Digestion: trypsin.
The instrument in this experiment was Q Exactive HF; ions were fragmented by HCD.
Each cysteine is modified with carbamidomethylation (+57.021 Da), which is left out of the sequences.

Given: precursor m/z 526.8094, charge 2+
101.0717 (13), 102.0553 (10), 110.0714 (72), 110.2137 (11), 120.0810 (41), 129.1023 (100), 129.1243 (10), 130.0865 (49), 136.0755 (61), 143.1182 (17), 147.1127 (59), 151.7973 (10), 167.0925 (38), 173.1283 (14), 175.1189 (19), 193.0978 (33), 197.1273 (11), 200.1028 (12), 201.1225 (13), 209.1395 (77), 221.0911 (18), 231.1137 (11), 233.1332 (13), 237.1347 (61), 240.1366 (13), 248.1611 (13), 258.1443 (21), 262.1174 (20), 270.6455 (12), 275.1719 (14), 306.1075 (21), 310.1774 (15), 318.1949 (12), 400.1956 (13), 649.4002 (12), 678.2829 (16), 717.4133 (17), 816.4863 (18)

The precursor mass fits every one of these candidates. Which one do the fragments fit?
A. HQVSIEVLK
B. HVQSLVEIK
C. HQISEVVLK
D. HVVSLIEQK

D, that is, HVVSLIEQK.

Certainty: almost certain, 99%
Annotated peaks: 147.1127 y1 | 275.1719 y2 | 717.4133 y6 | 816.4863 y7 | 237.1347 b2 | 649.4002 b6 | 129.1023 y1-H2O | 130.0865 y1-NH3 | 258.1443 y2-NH3 | 318.1949 b3-H2O | 209.1395 a2 | 173.1283 int SL-CO | 201.1225 int SL | 101.0717 imm. Q | 102.0553 imm. E | 110.0714 imm. H